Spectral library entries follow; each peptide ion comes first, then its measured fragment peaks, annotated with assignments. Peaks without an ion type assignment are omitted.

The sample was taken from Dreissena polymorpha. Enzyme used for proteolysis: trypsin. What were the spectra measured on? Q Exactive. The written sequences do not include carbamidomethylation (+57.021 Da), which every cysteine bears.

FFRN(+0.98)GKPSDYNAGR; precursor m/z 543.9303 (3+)
1) 120.081 | 875 "imm(F)"
2) 136.075 | 294 "imm(Y)"
3) 157.097 | 145 "int PS-CO"
4) 158.093 | 146 "y1-NH3"
5) 175.119 | 369 "y1"
6) 185.092 | 293 "int PS"
7) 186.124 | 126 "int GK"
8) 215.113 | 47 "y2-NH3"
9) 232.140 | 61 "y2"
10) 267.149 | 218 "a2"
11) 300.120 | 65 "int PSD"
12) 303.177 | 193 "y3"
13) 400.195 | 84 "y4-NH3"
14) 417.220 | 332 "y4"
15) 419.202 | 63 "int FRN(+0.98)"
16) 424.726 | 56 "b7 2+"
17) 440.200 | 300 "y8 2+"
18) 451.246 | 173 "b3"
19) 457.253 | 124 "int RN(+0.98)GK"
20) 537.925 | 71 "prec-H2O 3+"
21) 566.272 | 660 "b4"
22) 580.282 | 749 "y5"
23) 623.291 | 207 "b5"
24) 668.332 | 49 "y12 2+"
25) 695.309 | 415 "y6"
26) 751.391 | 649 "b6"
27) 764.333 | 146 "y7-H2O"
28) 782.341 | 999 "y7"
29) 879.397 | 468 "y8"
Conf.: 98%